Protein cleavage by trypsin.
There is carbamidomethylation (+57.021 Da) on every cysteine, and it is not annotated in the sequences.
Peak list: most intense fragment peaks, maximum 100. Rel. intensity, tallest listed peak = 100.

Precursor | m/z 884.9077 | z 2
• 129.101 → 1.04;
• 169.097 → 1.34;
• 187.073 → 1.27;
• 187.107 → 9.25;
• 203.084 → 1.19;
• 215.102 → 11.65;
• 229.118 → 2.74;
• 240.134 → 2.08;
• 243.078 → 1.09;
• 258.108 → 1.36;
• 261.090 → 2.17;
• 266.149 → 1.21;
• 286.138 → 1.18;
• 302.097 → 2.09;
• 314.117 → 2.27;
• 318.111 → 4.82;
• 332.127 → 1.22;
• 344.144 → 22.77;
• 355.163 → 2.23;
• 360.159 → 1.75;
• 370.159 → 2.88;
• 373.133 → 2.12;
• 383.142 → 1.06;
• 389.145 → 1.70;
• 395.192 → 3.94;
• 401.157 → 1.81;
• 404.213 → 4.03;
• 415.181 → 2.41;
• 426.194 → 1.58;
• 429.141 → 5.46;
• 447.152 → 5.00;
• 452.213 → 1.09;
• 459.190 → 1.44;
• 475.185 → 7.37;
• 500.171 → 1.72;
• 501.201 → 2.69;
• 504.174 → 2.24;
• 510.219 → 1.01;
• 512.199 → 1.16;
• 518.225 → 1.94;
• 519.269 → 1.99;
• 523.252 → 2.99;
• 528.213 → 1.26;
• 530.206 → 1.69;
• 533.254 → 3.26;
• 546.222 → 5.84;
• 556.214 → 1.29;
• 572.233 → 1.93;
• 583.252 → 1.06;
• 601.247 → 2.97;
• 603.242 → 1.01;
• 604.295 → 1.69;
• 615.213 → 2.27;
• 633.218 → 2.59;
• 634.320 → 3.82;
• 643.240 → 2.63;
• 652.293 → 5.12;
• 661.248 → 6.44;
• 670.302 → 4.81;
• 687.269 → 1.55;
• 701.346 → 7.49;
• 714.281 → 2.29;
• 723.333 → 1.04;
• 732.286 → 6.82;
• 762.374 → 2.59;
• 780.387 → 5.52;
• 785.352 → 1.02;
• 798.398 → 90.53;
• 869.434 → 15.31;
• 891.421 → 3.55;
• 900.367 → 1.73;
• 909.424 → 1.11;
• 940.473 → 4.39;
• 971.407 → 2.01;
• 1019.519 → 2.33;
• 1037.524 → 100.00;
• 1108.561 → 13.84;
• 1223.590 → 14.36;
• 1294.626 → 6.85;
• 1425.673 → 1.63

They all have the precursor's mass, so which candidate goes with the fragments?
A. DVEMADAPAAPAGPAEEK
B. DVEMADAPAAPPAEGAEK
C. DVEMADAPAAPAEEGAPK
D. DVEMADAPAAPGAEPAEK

B.

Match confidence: near certain, 99%
Fragment matches: y(11) at 1037.524, y(8) at 798.398, b(3) at 344.144, y(9) at 869.434, y(13) at 1223.590, y(12) at 1108.561, b(2) at 215.102, a(2) at 187.107, y(7) at 701.346, b(4) at 475.185, y(14) at 1294.626, b(7) at 732.286, b(6) at 661.248, b(5) at 546.222, y(8)-H2O at 780.387, internal EMAD at 447.152, internal MAD at 318.111, y(10) at 940.473, y(4) at 404.213, internal PPAE at 395.192, y(5) at 533.254, internal PPAEGA at 523.252, internal VE at 229.118, b(6)-H2O at 643.240, y(11)-H2O at 1019.519, b(7)-H2O at 714.281, internal EMA-H2O at 314.117, internal ADAP at 355.163, internal EM at 261.090, internal APA at 240.134, b(10) at 971.407, y(11)^2 at 519.269, a(5) at 518.225, internal VEM at 360.159, b(9) at 900.367, internal MADA at 389.145, y(6) at 604.295, y(15) at 1425.673, internal ADA at 258.108, internal AP at 169.097, internal AD at 187.073, b(5)-H2O at 528.213, internal EMA at 332.127, internal APP at 266.149, internal MA at 203.084, internal PPAEG at 452.213, internal EM-H2O at 243.078, y(1)-H2O at 129.101